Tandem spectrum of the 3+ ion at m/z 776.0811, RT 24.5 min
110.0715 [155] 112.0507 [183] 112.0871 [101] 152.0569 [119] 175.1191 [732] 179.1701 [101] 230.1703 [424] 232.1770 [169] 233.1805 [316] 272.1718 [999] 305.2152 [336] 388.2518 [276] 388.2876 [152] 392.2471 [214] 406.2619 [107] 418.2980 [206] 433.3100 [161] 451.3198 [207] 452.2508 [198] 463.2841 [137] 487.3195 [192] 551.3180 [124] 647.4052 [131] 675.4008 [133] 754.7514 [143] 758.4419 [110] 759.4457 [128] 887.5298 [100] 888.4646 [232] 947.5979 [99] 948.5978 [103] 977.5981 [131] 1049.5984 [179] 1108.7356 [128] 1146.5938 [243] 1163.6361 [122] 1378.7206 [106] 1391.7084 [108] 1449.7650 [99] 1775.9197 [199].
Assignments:
112.0871,imm. R-NH3
175.1191,y1
305.2152,intact tag
452.2508,b1
487.3195,b2-CH4SO
551.3180,b2
754.7514,precursor-CH4SO+++
888.4646,y14++
1049.5984,y6
1163.6361,y7
1378.7206,y9
1449.7650,y10
1775.9197,y14
Best hit: [TMTpro]-M[Oxidation]VPSAAASQNPESEK[TMTpro]R - 90%
Modifications: a TMTpro tag on the N-terminus, oxidation on M1 and a TMTpro tag on K15 | Theoretical neutral mass: 2325.2244 Da | Intensity explained: 34% | Backbone bonds with an ion: 7 of 15 | Protein: Serine protease FAM111A (FAM111A, Q96PZ2) | Species: Homo sapiens | Neutral mass: 2325.221 Da | Order not shown by the fragments: P3-A6, S8-Q9, P11-K15

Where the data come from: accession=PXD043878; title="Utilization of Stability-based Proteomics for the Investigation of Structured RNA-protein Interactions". organism=Homo sapiens. Sample conditions: strain: LNCaP; material: nuclear lysate. Protein digestion was performed with trypsin. These are HCD spectra acquired on Orbitrap Exploris 480.